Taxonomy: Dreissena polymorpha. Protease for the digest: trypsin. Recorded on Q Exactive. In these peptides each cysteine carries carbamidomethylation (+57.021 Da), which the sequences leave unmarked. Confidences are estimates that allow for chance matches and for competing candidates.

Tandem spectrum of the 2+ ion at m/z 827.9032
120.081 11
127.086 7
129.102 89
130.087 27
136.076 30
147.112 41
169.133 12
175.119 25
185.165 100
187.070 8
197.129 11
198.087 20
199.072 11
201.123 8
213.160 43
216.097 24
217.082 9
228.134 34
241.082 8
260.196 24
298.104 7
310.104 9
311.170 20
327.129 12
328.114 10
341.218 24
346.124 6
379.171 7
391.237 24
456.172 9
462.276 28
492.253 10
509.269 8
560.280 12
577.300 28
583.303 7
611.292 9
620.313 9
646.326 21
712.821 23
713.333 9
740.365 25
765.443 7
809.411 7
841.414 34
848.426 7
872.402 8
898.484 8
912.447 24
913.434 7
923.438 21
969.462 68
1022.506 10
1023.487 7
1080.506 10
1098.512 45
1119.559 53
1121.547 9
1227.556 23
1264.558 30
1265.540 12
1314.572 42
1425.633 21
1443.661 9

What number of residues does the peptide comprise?
Length: 15 residues.

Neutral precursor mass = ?
Evaluating 2 × (m/z − 1.00728) gives 1653.792 Da.

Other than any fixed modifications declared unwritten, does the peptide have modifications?
None.

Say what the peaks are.
147.112: y1 +K
260.196: y2 +L
391.237: y3 +M
462.276: y4 +A
577.300: y5 +D
740.365: y6 +Y
841.414: y7 +T
912.447: y8 +A
969.462: y9 +G
1098.512: y10 +E
1227.556: y11 +E
213.160: b2 +IV
341.218: b3 +Q
1264.558: b12
129.102: y1-H2O
130.087: y1-NH3
560.280: y5-NH3
1080.506: y10-H2O
712.821: y13-H2O++
185.165: a2
187.070: int(EG)
198.087: int(QS-H2O)
199.072: int(SE-H2O)
216.097: int(QS)
217.082: int(SE)
228.134: int(VQ)
328.114: int(SEE-H2O)
346.124: int(SEE)
136.076: imm Y

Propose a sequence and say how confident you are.
IVQSEEGATYDAMLK (almost certain)

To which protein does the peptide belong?
formyltetrahydrofolate dehydrogenase (DPMN_000340, A0A9D4RPE9), residues 470 to 484.

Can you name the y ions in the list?
y1, y2, y3, y4, y5, y6, y7, y8, y9, y10 and y11.

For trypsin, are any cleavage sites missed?
No missed cleavages.